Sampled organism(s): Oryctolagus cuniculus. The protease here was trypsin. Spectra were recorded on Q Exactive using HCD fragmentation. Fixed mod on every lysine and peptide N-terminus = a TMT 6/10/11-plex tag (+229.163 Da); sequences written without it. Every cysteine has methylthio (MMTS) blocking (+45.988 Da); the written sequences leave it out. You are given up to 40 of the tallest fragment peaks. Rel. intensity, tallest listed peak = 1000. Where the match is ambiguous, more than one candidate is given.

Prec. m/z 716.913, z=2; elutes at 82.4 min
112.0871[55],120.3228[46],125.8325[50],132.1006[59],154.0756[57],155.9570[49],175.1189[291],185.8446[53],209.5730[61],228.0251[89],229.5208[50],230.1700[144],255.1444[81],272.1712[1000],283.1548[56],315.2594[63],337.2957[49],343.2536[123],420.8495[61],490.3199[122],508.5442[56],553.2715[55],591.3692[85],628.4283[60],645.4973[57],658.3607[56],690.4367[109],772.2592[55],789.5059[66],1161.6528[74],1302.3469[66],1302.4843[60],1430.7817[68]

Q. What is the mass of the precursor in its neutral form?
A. Result 1431.811 Da; calc: (m/z − 1.00728) × 2.

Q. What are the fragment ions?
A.
* 112.0871 = imm(R-NH3)
* 175.1189 = y1
* 230.1700 = whole tag
* 255.1444 = y2-NH3
* 272.1712 = y2
* 315.2594 = a1
* 343.2536 = b1
* 490.3199 = b2
* 591.3692 = b3
* 690.4367 = b4
* 789.5059 = b5
* 1161.6528 = b8

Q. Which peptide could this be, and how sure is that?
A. LFTVVAWDPR (prob. 99%)

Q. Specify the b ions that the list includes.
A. b1, b2, b3, b4, b5 and b8.

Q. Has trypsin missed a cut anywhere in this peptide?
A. No, none.

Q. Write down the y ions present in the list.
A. y1 and y2.